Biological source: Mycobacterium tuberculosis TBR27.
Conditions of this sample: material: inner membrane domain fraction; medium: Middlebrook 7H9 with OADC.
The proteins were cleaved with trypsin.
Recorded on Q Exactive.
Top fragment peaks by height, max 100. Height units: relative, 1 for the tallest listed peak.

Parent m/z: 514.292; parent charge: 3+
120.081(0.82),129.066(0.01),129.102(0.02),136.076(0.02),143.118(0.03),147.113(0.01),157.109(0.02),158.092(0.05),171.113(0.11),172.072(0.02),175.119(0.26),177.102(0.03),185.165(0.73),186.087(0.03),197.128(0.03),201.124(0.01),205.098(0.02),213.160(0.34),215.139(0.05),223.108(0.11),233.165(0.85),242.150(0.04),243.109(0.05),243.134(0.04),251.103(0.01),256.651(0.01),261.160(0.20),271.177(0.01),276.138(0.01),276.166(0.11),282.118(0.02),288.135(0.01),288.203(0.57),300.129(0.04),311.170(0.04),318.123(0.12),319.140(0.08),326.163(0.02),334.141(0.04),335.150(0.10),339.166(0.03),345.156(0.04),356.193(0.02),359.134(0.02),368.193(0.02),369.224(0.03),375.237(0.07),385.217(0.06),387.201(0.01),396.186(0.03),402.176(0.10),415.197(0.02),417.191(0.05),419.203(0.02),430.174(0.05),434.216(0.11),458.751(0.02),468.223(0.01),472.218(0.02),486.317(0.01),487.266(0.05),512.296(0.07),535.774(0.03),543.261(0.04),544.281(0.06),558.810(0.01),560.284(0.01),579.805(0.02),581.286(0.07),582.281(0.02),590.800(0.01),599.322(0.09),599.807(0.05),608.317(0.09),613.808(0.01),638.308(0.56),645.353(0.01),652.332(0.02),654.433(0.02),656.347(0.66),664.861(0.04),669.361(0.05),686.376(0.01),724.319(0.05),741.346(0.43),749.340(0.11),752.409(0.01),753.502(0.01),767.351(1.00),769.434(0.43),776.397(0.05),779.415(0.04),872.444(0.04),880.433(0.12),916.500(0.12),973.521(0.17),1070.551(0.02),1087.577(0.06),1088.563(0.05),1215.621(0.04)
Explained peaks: 175.119 [y1], 276.166 [y2], 375.237 [y3], 512.296 [y4], 256.651 [y4++], 599.322 [y5], 656.347 [y6], 769.434 [y7], 385.217 [y7++], 916.500 [y8], 458.751 [y8++], 973.521 [y9], 487.266 [y9++], 1087.577 [y10], 544.281 [y10++], 579.805 [y11++], 1215.621 [y12], 608.317 [y12++], 664.861 [y13++], 213.160 [b2], 157.109 [y1-H2O], 158.092 [y1-NH3], 752.409 [y7-NH3], 1070.551 [y10-NH3], 535.774 [y10-NH3++], 599.807 [y12-NH3++], 185.165 [a2], 129.066 [int(GA)], 143.118 [int(IG-CO)], 171.113 [int(IG)], 172.072 [int(NG)], 177.102 [int(GF-CO)], 186.087 [int(AN)], 201.124 [int(VT)], 205.098 [int(GF)], 233.165 [int(FL-CO)], 242.150 [int(IGA)], 243.109 [int(GAN)], 261.160 [int(FL)], 282.118 [int(GSH)], 300.129 [int(GANG)], 319.140 [int(NGF)], 356.193 [int(IGAN)], 120.081 [imm F], 1088.563 [y10 iso1]
Peptide candidates:
- LVIGANGFLGSHVTR [very high]
Chemical formula: C69H113N21O19
Bonds covered: 13 of 14
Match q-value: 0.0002
Source protein: NAD-dependent epimerase/dehydratase family protein (strE, A0A045IR32)
Protein's organism: Mycobacterium tuberculosis
Neutral mass: 1539.854 Da
Order not fixed by the main ion series: L1-V2